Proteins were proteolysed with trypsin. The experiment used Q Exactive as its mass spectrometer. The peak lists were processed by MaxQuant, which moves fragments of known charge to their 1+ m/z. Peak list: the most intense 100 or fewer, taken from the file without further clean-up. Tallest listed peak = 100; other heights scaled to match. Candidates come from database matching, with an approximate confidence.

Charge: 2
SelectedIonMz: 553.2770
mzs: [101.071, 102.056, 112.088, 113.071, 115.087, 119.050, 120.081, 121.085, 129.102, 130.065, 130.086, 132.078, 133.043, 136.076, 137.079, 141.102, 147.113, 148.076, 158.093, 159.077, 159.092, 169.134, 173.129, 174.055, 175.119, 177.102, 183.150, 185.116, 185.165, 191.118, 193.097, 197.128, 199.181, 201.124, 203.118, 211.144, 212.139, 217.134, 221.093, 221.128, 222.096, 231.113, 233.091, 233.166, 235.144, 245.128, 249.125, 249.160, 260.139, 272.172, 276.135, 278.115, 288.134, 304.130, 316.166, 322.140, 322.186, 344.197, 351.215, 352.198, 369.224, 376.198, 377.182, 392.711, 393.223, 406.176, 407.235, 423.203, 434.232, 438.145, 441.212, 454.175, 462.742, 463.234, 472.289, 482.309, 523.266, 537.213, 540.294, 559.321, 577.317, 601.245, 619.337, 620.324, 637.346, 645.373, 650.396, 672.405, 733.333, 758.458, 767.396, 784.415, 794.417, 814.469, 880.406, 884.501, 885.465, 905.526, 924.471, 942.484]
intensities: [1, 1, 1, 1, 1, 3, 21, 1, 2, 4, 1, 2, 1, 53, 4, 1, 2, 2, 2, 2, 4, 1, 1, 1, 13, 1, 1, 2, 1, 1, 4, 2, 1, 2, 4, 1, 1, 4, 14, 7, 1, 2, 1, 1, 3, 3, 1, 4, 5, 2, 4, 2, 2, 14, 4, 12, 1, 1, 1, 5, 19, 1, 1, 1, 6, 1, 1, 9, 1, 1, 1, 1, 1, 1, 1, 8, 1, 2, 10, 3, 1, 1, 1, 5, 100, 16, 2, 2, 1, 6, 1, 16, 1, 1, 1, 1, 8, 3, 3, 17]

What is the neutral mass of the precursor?
1104.539 Da, the result of (m/z minus 1.00728) times 2.

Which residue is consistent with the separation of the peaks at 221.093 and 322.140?
The residue matching the gap of 101.047 is threonine (T), residue mass 101.048.

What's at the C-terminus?
Arginine (R).

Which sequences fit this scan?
{"YGTFPFAFR": "high, 99%"}

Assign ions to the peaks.
637.35: y5; 136.08: imm(Y); 120.08: imm(F); 942.48: y8; 784.42: y6; 304.13: b3-H2O; 221.09: b2; 175.12: y1; 322.14: b3; 540.29: y4; 885.47: y7; 221.13: internal TF-CO; 393.22: y3; 620.32: y5-NH3; 316.17: internal PFA; 193.10: a2; 217.13: internal FP-CO; 137.08: imm(Y) M+1; 245.13: internal FP; 924.47: y8-H2O; 158.09: y1-NH3; 231.11: internal TF-H2O; 159.08: internal GT; 392.71: y6^2; 222.10: b2 M+1; 376.20: y3-NH3; 434.23: y7-H2O^2; 463.23: y8-NH3^2; 322.19: y2; 121.09: imm(F) M+1; 249.13: internal TF; 112.09: imm(R-NH3); 523.27: y4-NH3; 462.74: y8-H2O^2

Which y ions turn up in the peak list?
y1, y2, y3, y4, y5, y6, y7 and y8.

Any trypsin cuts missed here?
No.

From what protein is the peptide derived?
Aminopeptidase, putative (Tb10.61.1870, Q387N9), residues 288 to 296.

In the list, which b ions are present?
b2 and b3.